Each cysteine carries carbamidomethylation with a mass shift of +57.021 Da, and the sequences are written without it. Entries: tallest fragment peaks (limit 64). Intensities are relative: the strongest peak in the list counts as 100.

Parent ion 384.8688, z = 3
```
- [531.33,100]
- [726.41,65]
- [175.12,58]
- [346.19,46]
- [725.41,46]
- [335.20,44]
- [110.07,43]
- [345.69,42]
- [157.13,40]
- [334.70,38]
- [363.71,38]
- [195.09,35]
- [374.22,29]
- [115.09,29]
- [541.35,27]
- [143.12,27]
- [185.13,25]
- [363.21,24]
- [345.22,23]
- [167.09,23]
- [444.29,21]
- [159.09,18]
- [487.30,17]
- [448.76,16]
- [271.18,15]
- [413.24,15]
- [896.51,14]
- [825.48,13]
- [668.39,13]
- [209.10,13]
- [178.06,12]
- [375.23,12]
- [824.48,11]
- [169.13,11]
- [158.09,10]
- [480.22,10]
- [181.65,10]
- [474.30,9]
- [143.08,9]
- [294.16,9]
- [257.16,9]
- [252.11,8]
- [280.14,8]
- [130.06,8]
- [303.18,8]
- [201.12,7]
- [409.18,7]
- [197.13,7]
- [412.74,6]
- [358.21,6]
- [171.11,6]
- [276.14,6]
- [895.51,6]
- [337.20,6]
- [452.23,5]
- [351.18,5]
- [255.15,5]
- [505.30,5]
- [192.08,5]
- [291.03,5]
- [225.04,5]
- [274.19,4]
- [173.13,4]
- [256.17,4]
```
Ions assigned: 175.12 -> y1 | 303.18 -> y2 | 374.22 -> y3 | 487.30 -> y4 | 337.20 -> y5²⁺ | 209.10 -> b2 | 280.14 -> b3 | 409.18 -> b4 | 480.22 -> b5 | 158.09 -> y1-NH3 | 452.23 -> a5 | 110.07 -> imm. H | 159.09 -> imm. W
First choice: AHAEAWLAQR, confident
Modified residues: none | Formula: C51H77N17O14 | Calculated monoisotopic mass: 1151.5836 Da | Matched intensity: 19% | Cleavages seen: 8 of 9 | Residues the ladder does not order: A1-H2
Likely interfering peptide: AAIAVGHGVTVR (3+), giving 143.08 -> b2 | 256.17 -> b3 | 274.19 -> y2 | 474.30 -> y4 | 531.33 -> y5 | 668.39 -> y6 | 725.41 -> y7 | 895.51 -> y9

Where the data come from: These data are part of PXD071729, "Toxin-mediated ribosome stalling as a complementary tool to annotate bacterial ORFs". The sample originates from Mycobacterium tuberculosis H37Rv. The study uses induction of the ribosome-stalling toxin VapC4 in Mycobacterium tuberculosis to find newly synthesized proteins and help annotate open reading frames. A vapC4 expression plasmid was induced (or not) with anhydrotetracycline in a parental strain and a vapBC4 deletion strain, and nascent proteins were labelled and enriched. Cleaved with trypsin. Spectra from Orbitrap Eclipse.